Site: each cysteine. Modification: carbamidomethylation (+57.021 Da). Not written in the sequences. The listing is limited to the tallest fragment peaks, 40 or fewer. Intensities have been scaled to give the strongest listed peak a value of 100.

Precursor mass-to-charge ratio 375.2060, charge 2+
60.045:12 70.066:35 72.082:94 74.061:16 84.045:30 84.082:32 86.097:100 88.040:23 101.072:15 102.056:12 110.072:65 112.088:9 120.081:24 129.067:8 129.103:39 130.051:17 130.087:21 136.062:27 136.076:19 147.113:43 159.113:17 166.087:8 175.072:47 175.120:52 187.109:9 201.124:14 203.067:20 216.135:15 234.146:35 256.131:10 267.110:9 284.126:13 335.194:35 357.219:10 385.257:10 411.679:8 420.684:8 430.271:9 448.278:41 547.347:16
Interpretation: DSVLTSK, firm, 99%
Formula: C31H56N8O13; Calculated monoisotopic mass: 748.3967 Da; Precursor mass error: +1.0 ppm; Bonds covered: 5 of 6; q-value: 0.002; Protein: DnaJ homolog subfamily C member 8 (DNAJC8, O75937); Taxon: Homo sapiens
Marked peaks: 147.113 -> y1+ | 234.146 -> y2+ | 335.194 -> y3+ | 448.278 -> y4+ | 547.347 -> y5+ | 203.067 -> b2+ | 129.103 -> y1-H2O+ | 130.087 -> y1-NH3+ | 216.135 -> y2-H2O+ | 430.271 -> y4-H2O+ | 284.126 -> b3-H2O+ | 88.040 -> a1+ | 175.072 -> a2+ | 159.113 -> int(SV-CO) | 187.109 -> int(SV) | 60.045 -> S immonium | 72.082 -> V immonium | 74.061 -> T immonium | 84.082 -> K-NH3 immonium | 86.097 -> L/I immonium

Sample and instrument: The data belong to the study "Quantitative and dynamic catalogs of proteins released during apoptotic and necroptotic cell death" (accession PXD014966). Sample source (organism): Homo sapiens. Experimental condition: time: 1 h; method: label-free. The sample was digested using trypsin. Acquired with HCD fragmentation.